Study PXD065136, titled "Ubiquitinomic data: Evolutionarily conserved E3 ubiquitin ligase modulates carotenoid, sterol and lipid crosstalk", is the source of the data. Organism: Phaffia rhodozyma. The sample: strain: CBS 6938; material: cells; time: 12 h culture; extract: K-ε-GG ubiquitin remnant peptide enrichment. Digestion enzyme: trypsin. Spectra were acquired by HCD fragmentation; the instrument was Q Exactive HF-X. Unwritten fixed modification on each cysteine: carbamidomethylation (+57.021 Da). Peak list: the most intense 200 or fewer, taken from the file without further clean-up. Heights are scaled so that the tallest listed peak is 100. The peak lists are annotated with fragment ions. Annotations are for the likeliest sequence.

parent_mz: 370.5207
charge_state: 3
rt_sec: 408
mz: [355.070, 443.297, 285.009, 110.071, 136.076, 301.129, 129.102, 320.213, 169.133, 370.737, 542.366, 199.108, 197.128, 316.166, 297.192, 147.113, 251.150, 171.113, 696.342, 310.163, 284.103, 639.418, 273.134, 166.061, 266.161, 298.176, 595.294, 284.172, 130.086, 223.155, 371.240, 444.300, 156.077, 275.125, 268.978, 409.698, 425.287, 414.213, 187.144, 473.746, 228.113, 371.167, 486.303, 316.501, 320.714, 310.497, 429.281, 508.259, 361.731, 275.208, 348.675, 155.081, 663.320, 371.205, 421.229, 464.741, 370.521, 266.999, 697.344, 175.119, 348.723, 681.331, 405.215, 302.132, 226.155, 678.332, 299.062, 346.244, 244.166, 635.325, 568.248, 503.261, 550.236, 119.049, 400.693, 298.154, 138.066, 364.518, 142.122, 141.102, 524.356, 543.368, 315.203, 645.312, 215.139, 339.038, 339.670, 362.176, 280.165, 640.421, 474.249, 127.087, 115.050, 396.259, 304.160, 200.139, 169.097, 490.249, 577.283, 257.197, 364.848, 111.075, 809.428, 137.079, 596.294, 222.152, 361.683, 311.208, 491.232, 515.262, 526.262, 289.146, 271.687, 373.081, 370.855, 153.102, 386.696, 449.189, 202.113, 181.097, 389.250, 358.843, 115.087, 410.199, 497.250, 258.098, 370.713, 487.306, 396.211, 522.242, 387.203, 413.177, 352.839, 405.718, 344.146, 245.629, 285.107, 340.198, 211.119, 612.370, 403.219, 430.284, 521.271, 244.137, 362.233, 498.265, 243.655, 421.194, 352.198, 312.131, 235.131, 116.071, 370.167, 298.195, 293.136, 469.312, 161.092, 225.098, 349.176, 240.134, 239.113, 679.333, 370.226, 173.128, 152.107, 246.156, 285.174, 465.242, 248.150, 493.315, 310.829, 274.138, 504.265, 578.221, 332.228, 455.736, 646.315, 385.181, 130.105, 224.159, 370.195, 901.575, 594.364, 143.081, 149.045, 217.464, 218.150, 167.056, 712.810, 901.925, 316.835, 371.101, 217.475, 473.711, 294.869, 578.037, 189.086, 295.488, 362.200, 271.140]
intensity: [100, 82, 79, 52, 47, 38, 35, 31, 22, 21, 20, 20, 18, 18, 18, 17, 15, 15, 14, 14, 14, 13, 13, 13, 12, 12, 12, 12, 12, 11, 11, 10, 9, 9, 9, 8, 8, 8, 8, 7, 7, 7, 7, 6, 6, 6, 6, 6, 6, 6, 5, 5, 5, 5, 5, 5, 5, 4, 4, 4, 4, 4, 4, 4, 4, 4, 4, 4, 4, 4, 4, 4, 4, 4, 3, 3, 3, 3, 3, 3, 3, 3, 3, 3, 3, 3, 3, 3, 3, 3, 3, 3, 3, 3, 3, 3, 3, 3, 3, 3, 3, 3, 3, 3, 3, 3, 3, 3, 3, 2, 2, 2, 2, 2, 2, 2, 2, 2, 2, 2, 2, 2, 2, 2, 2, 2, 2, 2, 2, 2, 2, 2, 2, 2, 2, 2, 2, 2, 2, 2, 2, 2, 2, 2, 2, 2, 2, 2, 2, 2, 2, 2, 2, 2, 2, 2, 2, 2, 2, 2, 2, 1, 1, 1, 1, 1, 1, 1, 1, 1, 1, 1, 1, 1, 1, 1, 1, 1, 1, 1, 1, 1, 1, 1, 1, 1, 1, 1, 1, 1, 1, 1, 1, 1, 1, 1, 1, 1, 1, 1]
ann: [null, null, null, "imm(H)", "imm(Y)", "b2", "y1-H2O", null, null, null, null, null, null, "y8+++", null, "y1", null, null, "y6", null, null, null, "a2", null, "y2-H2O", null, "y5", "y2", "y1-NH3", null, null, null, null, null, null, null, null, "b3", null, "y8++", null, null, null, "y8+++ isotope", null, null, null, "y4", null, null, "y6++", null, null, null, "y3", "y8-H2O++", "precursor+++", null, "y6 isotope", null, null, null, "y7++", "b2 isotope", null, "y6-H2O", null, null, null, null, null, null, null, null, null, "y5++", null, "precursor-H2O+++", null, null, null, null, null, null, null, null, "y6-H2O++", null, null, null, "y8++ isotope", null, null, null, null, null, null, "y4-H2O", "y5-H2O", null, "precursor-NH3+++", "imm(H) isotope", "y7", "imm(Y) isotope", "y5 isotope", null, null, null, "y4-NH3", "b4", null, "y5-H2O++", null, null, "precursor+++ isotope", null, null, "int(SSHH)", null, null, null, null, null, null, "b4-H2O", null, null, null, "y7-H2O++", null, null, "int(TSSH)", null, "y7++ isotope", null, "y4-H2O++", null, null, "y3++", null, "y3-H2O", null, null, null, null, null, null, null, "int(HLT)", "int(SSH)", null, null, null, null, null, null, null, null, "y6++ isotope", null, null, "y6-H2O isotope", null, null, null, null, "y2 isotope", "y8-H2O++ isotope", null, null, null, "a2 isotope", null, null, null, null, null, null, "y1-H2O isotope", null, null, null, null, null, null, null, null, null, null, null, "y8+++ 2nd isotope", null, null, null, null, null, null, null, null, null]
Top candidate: YHLTSSHHK (high, 99%)
Mods: none; Theoretical neutral mass: 1108.5414 Da; Backbone bonds with an ion: 8 of 8; From protein: Cytochrome c oxidase subunit 3 (A0A0F7SKU0); Location: 176-184; Measured neutral mass: 1108.540 Da; Order not shown by the fragments: none
Apparently also in the isolation window: TPVPAKK [z=2] - 199.108: b2 | 275.208: y2 | 298.176: b3 | 346.244: y3 | 443.297: y4 | 542.366: y5 | 594.364: b6 | 639.418: y6